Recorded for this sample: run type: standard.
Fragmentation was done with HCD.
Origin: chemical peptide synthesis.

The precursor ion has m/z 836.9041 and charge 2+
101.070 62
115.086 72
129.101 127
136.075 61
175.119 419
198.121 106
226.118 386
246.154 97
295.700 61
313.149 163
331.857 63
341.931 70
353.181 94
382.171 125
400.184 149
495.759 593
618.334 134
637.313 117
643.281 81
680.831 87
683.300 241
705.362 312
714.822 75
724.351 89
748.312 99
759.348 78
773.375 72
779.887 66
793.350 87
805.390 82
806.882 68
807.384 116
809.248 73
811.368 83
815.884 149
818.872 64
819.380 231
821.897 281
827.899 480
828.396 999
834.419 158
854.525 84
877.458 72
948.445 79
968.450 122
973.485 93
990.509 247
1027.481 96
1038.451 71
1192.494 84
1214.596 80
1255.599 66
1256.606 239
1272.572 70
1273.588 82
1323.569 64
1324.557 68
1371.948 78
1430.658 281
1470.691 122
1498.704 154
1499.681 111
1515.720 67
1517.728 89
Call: PQSSPADRESPFQAR (99%)
Mass error: -1.7 ppm
Share of listed intensity explained: 64%
Cleavages seen: 9 of 14
Stretches of unproven order: P1-Q2, P5-D7, P11-Q13
Ion assignments:
101.070 62 Q immonium
115.086 72 none
129.101 127 none
136.075 61 none
175.119 419 y1
198.121 106 a2
226.118 386 b2
246.154 97 y2
295.700 61 none
313.149 163 b3
331.857 63 none
341.931 70 none
353.181 94 none
382.171 125 b4-H2O
400.184 149 b4
495.759 593 y8++
618.334 134 y5
637.313 117 y11++
643.281 81 none
680.831 87 y12++
683.300 241 b7
705.362 312 y6
714.822 75 none
724.351 89 y13++
748.312 99 none
759.348 78 none
773.375 72 none
779.887 66 none
793.350 87 none
805.390 82 none
806.882 68 none
807.384 116 none
809.248 73 none
811.368 83 none
815.884 149 none
818.872 64 none
819.380 231 none
821.897 281 none
827.899 480 p-H2O++
828.396 999 p-NH3++
834.419 158 y7
854.525 84 none
877.458 72 none
948.445 79 none
968.450 122 b9
973.485 93 y8-NH3
990.509 247 y8
1027.481 96 none
1038.451 71 b10-NH3
1192.494 84 none
1214.596 80 none
1255.599 66 y11-H2O
1256.606 239 y11-NH3
1272.572 70 none
1273.588 82 none
1323.569 64 none
1324.557 68 none
1371.948 78 none
1430.658 281 y13-NH3
1470.691 122 a14
1498.704 154 b14
1499.681 111 none
1515.720 67 none
1517.728 89 none